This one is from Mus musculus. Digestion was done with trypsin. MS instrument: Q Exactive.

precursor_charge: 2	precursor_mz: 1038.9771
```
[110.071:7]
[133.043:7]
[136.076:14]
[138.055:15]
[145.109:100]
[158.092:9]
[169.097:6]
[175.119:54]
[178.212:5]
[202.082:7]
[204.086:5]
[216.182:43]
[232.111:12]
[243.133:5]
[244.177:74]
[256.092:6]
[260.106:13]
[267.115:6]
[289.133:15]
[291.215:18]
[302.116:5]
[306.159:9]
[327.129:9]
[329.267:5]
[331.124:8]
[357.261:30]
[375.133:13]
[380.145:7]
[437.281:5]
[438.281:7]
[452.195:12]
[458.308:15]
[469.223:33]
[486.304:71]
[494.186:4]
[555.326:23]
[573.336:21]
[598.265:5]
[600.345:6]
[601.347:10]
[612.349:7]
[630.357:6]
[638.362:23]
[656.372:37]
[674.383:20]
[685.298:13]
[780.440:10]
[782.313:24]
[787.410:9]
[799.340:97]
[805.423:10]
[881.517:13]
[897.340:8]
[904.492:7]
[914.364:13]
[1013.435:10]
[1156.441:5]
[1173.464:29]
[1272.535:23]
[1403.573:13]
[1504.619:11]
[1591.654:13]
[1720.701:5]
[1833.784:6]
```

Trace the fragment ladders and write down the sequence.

Since the precursor at m/z 1038.9771 has charge 2+, its neutral mass is 2075.940 Da.

Starting from water plus a proton (19.018), the y series reads from the C-terminus:
y1 175.119: +156.101 = R
y2 306.159: +131.040 = M
y3 469.223: +163.064 = Y
y4 598.265: +129.042 = E
y5 685.298: +87.033 = S
y6 799.340: +114.042 = N
y7 914.364: +115.024 = D
y8 1013.435: +99.071 = V
y9 1173.464: +160.029 = C(+57.02)
y10 1272.535: +99.071 = V
y11 1403.573: +131.038 = M
y12 1504.619: +101.046 = T
y13 1591.654: +87.035 = S
y14 1720.701: +129.047 = E
y15 1833.784: +113.083 = L/I
The gap from the last y ion to the whole peptide (MH+) is 243.16, which corresponds to V with the terminal +144.10

b ladder as read from the N-terminus, with a proton (1.007) as the base:
b1 244.177: +243.170 = V with the terminal +144.10
b2 357.261: +113.084 = L/I
b3 486.304: +129.043 = E
b4 573.336: +87.032 = S
b5 674.383: +101.047 = T
b6 805.423: +131.040 = M
b7 904.492: +99.069 = V

The matching sequence is [iTRAQ4plex]-VLESTMVC[Carbamidomethyl]VDNSEYMR, which has a calculated mass of 2075.945 Da. These steps cannot tell L from I.

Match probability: 0.99
Assignments: 133.043 = immonium C(cam), 136.076 = immonium Y, 145.109 = tag ion, 158.092 = y1-NH3, 175.119 = y1, 202.082 = internal NS, 216.182 = a1, 232.111 = internal VC[Carbamidomethyl]-CO, 243.133 = internal LE, 244.177 = b1, 260.106 = internal VC[Carbamidomethyl], 289.133 = y2-NH3, 306.159 = y2, 329.267 = a2, 331.124 = internal NSE, 357.261 = b2, 375.133 = internal C[Carbamidomethyl]VD, 380.145 = internal SEY, 452.195 = y3-NH3, 458.308 = a3, 469.223 = y3, 486.304 = b3, 494.186 = internal NSEY, 555.326 = b4-H2O, 573.336 = b4, 598.265 = y4, 656.372 = b5-H2O, 674.383 = b5, 685.298 = y5, 782.313 = y6-NH3, 787.410 = b6-H2O, 799.340 = y6, 805.423 = b6, 897.340 = y7-NH3, 904.492 = b7, 914.364 = y7, 1013.435 = y8, 1156.441 = y9-NH3, 1173.464 = y9, 1272.535 = y10, 1403.573 = y11, 1504.619 = y12, 1591.654 = y13, 1720.701 = y14, 1833.784 = y15